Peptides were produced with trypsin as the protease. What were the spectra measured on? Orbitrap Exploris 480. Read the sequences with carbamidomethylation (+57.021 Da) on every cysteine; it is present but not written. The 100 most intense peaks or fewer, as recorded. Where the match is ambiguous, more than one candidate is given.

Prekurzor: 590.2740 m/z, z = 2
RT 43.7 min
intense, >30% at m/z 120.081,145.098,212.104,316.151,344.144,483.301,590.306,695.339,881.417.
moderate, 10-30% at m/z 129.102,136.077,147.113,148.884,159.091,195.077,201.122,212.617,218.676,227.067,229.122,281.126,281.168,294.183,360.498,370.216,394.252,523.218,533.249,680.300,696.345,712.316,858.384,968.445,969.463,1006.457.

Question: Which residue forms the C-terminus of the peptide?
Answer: Lysine, K.

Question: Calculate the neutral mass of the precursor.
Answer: M = (m/z − 1.00728) × 2 = 1178.533 Da.

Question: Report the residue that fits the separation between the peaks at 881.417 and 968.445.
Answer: Between the peaks lies a gap of 87.028, matching serine (S), for which the residue mass is 87.032.

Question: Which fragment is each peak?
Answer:
120.081 → imm(F)
129.102 → y1-H2O
147.113 → y1
159.091 → imm(W)
195.077 → b2-NH3
212.104 → b2
281.126 → b3-H2O
294.183 → y2
533.249 → y9²⁺
695.339 → y6
696.345 → y6 13C
881.417 → y7
968.445 → y8

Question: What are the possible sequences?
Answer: NPSWSAQDFK
Estimated confidence: very high

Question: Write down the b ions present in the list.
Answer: b2.